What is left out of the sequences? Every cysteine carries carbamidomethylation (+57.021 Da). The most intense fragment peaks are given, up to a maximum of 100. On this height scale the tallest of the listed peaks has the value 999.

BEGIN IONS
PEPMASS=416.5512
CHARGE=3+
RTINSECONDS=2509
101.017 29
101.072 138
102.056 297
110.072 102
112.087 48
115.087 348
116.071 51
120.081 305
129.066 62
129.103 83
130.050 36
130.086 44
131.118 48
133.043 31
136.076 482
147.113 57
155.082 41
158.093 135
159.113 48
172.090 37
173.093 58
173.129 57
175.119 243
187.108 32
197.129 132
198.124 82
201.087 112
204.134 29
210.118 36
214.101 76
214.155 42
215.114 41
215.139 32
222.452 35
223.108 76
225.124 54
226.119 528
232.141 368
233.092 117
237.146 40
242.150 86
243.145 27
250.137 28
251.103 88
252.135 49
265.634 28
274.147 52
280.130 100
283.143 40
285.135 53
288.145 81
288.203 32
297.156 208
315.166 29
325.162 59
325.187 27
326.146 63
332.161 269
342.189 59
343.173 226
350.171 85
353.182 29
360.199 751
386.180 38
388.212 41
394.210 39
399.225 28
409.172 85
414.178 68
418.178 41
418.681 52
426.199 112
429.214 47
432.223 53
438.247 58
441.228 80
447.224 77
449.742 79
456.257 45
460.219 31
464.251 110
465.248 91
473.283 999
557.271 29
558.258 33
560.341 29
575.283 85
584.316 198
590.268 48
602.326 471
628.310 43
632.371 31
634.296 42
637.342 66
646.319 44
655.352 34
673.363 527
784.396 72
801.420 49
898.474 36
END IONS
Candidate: YSVPQAELQGR
Estimated confidence: 99%
Molecular formula: C54H86N16O18
Mass error: +0.9 ppm
Explained intensity: 71%
From protein: Synaptotagmin-like protein 1 (SYTL1, Q8IYJ3)
Location: 336-346
Neutral mass: 1246.632 Da
Identified fragments: {"y1 +R": 175.119, "y2 +G": 232.141, "y3 +Q": 360.199, "y4 +L": 473.283, "y4^2": 237.146, "y5 +E": 602.326, "y6 +A": 673.363, "y7 +Q": 801.420, "y8 +P": 898.474, "y8^2": 449.742, "b2 +YS": 251.103, "b3 +V": 350.171, "b4 +P": 447.224, "b5 +Q": 575.283, "b6 +A": 646.319, "y1-NH3": 158.093, "y2-NH3": 215.114, "y3-H2O": 342.189, "y3-NH3": 343.173, "y3-NH3^2": 172.090, "y4-NH3": 456.257, "y5-H2O": 584.316, "y6-H2O": 655.352, "y7-NH3": 784.396, "y8-NH3^2": 441.228, "b2-H2O": 233.092, "b3-H2O": 332.161, "b4-H2O": 429.214, "b5-H2O": 557.271, "b5-NH3": 558.258, "b6-H2O": 628.310, "a2": 223.108, "int(SV-CO)": 159.113, "int(AE-CO)": 173.093, "int(SV)": 187.108, "int(VP)": 197.129, "int(PQ-CO)": 198.124, "int(AE)": 201.087, "int(LQ-CO)": 214.155, "int(PQ)": 226.119, "int(LQ)": 242.150, "int(PQA)": 297.156, "int(VPQ)": 325.187, "int(PQAE)": 426.199, "immonium Q": 101.072, "immonium E": 102.056, "immonium R-NH3": 112.087, "immonium Y": 136.076}

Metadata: Sample species: Homo sapiens. Recorded for this sample: material: bladder tissue; method: LC-MS/MS, Q Exactive HF. The peptides result from digestion with trypsin. The fragmentation method was HCD.